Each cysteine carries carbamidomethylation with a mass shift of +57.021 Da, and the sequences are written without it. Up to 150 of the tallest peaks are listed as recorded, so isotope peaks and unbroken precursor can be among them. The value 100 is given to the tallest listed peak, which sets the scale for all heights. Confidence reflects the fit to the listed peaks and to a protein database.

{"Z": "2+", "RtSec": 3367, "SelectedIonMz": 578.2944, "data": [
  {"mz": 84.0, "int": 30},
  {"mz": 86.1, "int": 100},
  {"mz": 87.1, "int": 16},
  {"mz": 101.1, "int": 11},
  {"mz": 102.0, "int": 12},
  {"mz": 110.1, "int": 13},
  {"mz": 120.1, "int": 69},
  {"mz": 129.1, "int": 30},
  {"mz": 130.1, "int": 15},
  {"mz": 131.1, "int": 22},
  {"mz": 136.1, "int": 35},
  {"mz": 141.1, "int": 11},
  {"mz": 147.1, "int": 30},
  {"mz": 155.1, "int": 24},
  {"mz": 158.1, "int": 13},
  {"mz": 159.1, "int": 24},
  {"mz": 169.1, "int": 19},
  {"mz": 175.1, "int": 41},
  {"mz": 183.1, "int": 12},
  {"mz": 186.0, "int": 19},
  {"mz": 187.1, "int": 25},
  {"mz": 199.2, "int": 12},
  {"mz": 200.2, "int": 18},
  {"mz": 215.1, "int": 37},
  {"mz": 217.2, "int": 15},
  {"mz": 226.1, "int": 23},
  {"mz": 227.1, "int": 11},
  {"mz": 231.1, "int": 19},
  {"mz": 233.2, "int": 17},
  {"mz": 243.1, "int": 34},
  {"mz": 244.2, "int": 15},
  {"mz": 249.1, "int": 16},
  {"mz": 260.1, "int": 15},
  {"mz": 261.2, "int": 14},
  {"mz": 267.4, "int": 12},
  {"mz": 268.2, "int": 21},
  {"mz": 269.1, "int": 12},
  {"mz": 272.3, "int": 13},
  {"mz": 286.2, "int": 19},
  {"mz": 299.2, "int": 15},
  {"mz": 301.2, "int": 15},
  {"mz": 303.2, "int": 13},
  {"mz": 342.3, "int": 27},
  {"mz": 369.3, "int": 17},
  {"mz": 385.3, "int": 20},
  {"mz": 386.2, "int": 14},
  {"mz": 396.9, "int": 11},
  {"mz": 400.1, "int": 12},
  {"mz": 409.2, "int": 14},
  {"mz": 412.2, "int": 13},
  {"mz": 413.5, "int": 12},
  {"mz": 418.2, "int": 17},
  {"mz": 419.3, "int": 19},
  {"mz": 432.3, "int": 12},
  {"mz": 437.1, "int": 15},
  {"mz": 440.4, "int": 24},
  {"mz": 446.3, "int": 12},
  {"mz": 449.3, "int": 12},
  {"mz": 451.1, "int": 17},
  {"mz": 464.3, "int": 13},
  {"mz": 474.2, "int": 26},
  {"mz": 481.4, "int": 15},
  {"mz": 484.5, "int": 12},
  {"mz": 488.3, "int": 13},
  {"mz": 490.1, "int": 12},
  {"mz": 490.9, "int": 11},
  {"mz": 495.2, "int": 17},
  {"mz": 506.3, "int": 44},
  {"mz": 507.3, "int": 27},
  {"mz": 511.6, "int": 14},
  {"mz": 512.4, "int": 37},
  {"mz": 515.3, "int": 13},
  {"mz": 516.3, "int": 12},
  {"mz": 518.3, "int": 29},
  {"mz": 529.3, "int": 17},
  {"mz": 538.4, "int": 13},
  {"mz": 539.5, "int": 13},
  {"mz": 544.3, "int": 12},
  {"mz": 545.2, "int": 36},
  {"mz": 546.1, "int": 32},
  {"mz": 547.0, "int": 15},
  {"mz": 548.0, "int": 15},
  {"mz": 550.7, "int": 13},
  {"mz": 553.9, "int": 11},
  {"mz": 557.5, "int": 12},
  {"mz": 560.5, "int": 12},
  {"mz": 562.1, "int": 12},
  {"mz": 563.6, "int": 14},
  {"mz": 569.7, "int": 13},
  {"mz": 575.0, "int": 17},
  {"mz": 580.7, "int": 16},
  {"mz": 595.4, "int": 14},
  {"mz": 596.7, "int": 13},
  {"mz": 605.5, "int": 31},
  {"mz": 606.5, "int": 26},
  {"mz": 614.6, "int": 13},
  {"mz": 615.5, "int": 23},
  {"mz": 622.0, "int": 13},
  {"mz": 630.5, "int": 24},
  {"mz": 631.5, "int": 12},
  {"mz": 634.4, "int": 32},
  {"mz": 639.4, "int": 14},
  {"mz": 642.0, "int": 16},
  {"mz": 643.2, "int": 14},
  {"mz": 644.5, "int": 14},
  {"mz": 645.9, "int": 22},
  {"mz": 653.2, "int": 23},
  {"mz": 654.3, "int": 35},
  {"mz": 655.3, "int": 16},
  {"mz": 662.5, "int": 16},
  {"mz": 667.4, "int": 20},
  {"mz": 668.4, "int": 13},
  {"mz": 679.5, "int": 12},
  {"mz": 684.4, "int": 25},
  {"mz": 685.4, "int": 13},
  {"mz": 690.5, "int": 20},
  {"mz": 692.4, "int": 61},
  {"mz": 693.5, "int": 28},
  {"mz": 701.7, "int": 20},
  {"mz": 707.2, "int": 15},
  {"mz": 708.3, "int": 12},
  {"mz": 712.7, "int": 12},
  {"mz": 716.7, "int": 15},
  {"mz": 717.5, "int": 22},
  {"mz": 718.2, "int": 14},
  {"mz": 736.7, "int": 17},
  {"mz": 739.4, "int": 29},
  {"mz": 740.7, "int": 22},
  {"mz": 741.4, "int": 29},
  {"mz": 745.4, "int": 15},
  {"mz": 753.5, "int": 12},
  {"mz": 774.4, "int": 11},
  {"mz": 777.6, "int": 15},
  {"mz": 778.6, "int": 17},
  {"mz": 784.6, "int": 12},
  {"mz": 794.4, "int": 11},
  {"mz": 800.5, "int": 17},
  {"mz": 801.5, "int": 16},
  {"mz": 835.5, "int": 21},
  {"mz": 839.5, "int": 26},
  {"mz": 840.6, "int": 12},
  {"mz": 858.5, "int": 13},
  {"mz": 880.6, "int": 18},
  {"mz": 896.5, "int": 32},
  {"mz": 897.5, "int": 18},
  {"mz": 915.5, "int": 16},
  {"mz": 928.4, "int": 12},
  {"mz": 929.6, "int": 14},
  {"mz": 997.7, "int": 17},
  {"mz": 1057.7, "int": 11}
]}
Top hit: SATGFSVSPFR
Chance of being right: 0.90
PTMs: none | Precursor error: +1.9 ppm | Backbone bonds with an ion: 8 of 10 | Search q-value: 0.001 | Protein: Non-specific serine/threonine protein kinase (TGME49_268370, S8F440) | Precursor neutral mass: 1154.574 Da | Order taken from the database: S1-A2, P9-F10
Fragment assignments:
  120.1 imm F
  131.1 a2
  141.1 b2-H2O
  158.1 y1-NH3
  159.1 b2
  175.1 y1
  260.1 b3
  299.2 b4-H2O
  419.3 y3
  464.3 b5
  488.3 y4-H2O
  506.3 y4
  605.5 y5
  692.4 y6
  693.5 y6 isotope
  839.5 y7
  840.6 y7 isotope
  896.5 y8
  897.5 y8 isotope

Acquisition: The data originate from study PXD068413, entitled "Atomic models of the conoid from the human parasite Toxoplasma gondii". The material is from Toxoplasma gondii. Peptides were produced with trypsin as the protease. What were the spectra measured on? Orbitrap Eclipse. Low-resolution MS/MS; allow 0.5 m/z on fragment masses.